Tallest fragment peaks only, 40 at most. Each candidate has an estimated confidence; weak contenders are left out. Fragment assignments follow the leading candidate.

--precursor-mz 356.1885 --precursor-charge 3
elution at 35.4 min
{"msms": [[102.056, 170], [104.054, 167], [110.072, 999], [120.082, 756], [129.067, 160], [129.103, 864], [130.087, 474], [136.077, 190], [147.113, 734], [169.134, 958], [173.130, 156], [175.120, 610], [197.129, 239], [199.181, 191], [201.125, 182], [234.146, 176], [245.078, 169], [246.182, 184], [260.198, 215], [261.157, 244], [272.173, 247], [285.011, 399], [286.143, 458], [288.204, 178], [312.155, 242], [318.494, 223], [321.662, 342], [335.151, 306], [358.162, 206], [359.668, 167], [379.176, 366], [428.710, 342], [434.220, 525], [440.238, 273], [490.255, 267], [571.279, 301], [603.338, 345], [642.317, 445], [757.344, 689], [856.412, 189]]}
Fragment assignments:
175.12  y1
335.15  y2
434.22  y3
571.28  y4
286.14  y4^2+
642.32  y5
321.66  y5^2+
757.34  y6
379.18  y6^2+
856.41  y7
428.71  y7^2+
318.49  y8^3+
312.16  internal PVD
110.07  imm(H)
Possible sequences:
1. LPVDAHVC(cam)R [99%]
PTMs: carbamidomethylation on C8
Molecular formula: C45H75N15O13S
Matched intensity: 42%
Cleavages seen: 8 of 8

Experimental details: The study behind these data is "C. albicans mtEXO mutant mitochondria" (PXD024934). Sample species: Candida albicans. Sample details: material: isolated mitochondria; extract: FASP trypsin digest. Enzyme: trypsin. MS2 spectra: HCD, acquired on LTQ Orbitrap Elite.